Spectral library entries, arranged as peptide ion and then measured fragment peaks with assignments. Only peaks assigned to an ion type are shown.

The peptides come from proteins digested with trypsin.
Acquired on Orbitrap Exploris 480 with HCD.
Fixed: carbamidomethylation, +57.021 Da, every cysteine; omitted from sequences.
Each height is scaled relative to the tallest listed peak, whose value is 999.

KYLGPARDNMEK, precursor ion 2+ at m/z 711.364
101.107 [123] a1
129.102 [999] y1-H2O
129.115 [46] R immonium
130.087 [110] y1-NH3
136.075 [82] Y immonium
147.113 [250] y1
258.145 [68] y2-H2O
274.155 [78] b2-H2O
275.138 [50] b2-NH3
276.156 [91] y2
292.166 [156] b2
387.239 [99] b3-H2O
405.251 [194] b3
462.272 [50] b4
521.242 [122] y4
565.785 [294] y10^2+
573.788 [68] b10^2+
629.798 [71] b11-NH3^2+
638.310 [411] b11^2+
647.315 [601] y11^2+
702.851 [851] p-NH3^2+
901.489 [163] b8
960.460 [249] y8
999.473 [40] y9-H2O
1000.448 [59] y9-NH3
1017.478 [602] y9
1112.543 [53] y10-H2O
1113.540 [66] y10-NH3
1130.564 [630] y10
1146.570 [68] b10
1275.625 [182] b11
1293.626 [334] y11
Confidence in the match: secure, 99%

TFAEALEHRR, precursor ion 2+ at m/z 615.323
102.055 [161] E immonium
110.071 [171] H immonium
112.087 [102] R-NH3 immonium
120.081 [84] F immonium
175.120 [664] y1
185.128 [89] internal AL
221.128 [695] a2
249.123 [364] b2
320.161 [173] b3
391.226 [414] y6^2+
449.203 [83] b4
451.255 [86] y3-NH3
468.280 [270] y3
482.750 [115] y8-NH3^2+
491.265 [168] y8^2+
520.240 [81] b5
564.800 [141] y9^2+
580.298 [181] y4-NH3
606.320 [469] p-H2O^2+
606.813 [999] p-NH3^2+
693.380 [111] y5-NH3
764.414 [177] y6-NH3
781.446 [85] y6
893.461 [169] y7-NH3
964.495 [318] y8-NH3
981.521 [154] y8
1055.529 [301] b9
Confidence in the match: secure, 99%

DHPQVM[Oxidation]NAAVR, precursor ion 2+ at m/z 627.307
110.071 [58] H immonium
175.119 [65] y1
225.098 [188] a2
226.120 [85] internal PQ
235.082 [42] b2-H2O
253.093 [999] b2
325.186 [25] internal PQV
350.145 [37] b3
469.264 [152] y9-CH4SO^2+
478.204 [26] b4
490.714 [24] b9^2+
492.748 [27] y9-NH3^2+
501.263 [563] y9^2+
537.793 [21] y10-CH4SO^2+
569.793 [66] y10^2+
577.266 [37] b5
595.306 [275] p-CH4SO^2+
618.301 [129] p-H2O^2+
677.340 [63] y6
712.413 [61] y7-CH4SO
776.410 [92] y7
904.467 [71] y8
937.521 [450] y9-CH4SO
980.420 [76] b9
1001.519 [670] y9
Confidence in the match: secure, 99%

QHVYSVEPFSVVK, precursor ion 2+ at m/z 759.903
101.071 [99] a1
110.071 [136] H immonium
120.081 [86] F immonium
129.102 [340] y1-H2O
130.086 [104] y1-NH3
136.076 [83] Y immonium
147.113 [307] y1
246.182 [160] y2
248.114 [311] b2-H2O
249.098 [845] b2-NH3
266.125 [416] b2
347.182 [119] b3-H2O
348.166 [416] b3-NH3
365.192 [323] b3
403.232 [95] y7^2+
511.229 [131] b4-NH3
528.263 [80] b4
676.404 [399] y6
695.868 [103] y12^2+
696.358 [117] b6-H2O
750.898 [999] p-H2O^2+
805.455 [189] y7
825.378 [135] b7-H2O
826.374 [174] b7-NH3
843.397 [110] b7
904.515 [166] y8
991.546 [399] y9
1154.610 [816] y10
1156.553 [93] b10-H2O
1253.675 [555] y11
Confidence in the match: secure, 99%